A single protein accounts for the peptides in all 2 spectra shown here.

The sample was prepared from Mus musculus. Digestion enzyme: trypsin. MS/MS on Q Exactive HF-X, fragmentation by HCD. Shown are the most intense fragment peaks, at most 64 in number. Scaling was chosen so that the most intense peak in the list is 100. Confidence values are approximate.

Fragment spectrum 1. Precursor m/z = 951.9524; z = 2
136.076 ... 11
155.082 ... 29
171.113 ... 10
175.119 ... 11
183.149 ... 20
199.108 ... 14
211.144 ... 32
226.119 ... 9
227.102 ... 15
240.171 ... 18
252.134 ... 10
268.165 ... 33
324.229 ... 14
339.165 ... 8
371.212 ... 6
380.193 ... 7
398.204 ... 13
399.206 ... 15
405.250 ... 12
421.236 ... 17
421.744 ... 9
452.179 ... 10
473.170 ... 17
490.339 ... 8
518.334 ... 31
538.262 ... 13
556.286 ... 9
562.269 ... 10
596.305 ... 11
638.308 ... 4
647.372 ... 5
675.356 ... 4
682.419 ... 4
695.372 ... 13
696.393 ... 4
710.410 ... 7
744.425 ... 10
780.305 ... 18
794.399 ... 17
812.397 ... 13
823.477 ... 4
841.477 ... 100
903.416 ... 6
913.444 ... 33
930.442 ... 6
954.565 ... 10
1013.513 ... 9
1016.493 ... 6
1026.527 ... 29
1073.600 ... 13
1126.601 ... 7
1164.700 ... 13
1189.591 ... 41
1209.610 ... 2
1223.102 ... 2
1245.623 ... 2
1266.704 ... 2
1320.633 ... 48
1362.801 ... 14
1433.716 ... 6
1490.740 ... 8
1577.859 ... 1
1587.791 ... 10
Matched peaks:
  136.076 Y immonium
  175.119 y1
  268.165 internal PGI
  399.206 internal PGIM
  452.179 b5-H2O
  562.269 internal PGIMY
  675.356 internal PGIMYL
  794.399 y13++
  812.397 y6
  913.444 y7
  1026.527 y8
  1189.591 y9
  1320.633 y10
  1433.716 y11
  1490.740 y12
  1587.791 y13
First choice: EGEPGIMYLTTMELYR
Conf.: very high

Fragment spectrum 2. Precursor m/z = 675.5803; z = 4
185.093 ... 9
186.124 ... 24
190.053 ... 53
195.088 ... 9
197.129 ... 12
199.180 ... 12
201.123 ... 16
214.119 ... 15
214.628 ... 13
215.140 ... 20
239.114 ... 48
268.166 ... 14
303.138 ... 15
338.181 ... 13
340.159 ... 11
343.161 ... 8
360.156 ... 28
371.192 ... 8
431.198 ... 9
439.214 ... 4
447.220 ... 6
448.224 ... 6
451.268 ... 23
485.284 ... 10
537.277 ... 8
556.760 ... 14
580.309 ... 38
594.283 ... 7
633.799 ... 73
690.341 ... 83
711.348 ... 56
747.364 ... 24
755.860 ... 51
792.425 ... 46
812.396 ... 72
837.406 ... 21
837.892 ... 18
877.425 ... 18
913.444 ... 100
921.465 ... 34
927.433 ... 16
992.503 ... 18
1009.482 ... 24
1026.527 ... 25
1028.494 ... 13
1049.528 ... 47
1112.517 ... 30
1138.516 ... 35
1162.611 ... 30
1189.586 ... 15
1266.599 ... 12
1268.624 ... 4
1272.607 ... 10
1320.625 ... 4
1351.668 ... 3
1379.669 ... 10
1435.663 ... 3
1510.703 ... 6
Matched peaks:
  197.129 internal LT-H2O
  215.140 internal LT
  239.114 b2
  268.166 internal PGI
  338.181 y2
  340.159 b3
  448.224 y7-H2O++
  451.268 y3
  556.760 b10++
  580.309 y4
  633.799 b12++
  690.341 b13++
  711.348 y5
  755.860 b14++
  812.396 y6
  913.444 y7
  1026.527 y8
  1112.517 b10
  1189.586 y9
  1266.599 b12
  1320.625 y10
  1379.669 b13
  1510.703 b14
First choice: THTMLGREGEPGIMYLTTMELYR
Conf.: very high

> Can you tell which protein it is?
Kinesin-like protein KIF18B (Kif18b, Q6PFD6).

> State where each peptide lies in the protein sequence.
THTMLGREGEPGIMYLTTMELYR (118-140), EGEPGIMYLTTMELYR (125-140).

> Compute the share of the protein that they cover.
The protein has 834 residues and they cover 23 of them (3%).